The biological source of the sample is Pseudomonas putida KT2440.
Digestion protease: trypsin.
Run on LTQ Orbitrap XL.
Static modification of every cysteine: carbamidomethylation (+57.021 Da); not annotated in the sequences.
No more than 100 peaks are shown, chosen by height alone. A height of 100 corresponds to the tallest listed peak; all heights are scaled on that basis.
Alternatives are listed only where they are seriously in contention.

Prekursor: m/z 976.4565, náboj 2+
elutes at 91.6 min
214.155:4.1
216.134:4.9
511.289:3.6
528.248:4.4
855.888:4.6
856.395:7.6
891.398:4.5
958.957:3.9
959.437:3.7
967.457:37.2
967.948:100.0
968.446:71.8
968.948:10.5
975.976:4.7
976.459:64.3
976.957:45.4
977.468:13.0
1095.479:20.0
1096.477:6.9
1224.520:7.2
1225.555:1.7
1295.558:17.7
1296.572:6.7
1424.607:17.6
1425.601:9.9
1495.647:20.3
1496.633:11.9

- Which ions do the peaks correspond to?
  967.95: precursor-NH3^2; 968.45: precursor-NH3^2 13C; 976.46: precursor^2; 976.96: precursor^2 13C; 967.46: precursor-H2O^2; 1495.65: y_13; 1095.48: y_9; 1295.56: y_11; 1424.61: y_12; 968.95: precursor-NH3^2 13C2; 1425.60: y_12 13C; 856.40: y_15^2 13C; 1224.52: y_10; 1096.48: y_9 13C; 1296.57: y_11 13C; 216.13: internal SK; 855.89: y_15^2; 891.40: y_7; 528.25: y_4; 214.16: a_2; 511.29: b_5-NH3

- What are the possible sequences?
  QLSKAEAEGFYAEHSER
Confidence in the match: secure, 99%

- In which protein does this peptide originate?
  Nucleoside diphosphate kinase (ndk, Q88PK1), residues 41 to 57.

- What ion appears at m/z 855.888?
  The identity of the m/z 855.888 peak is y_15^2: the last 15 residues (SKAEAEGFYAEHSER), charge 2+.

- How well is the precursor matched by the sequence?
  m/z calculated: 976.4609. Resulting error: -4.5 ppm.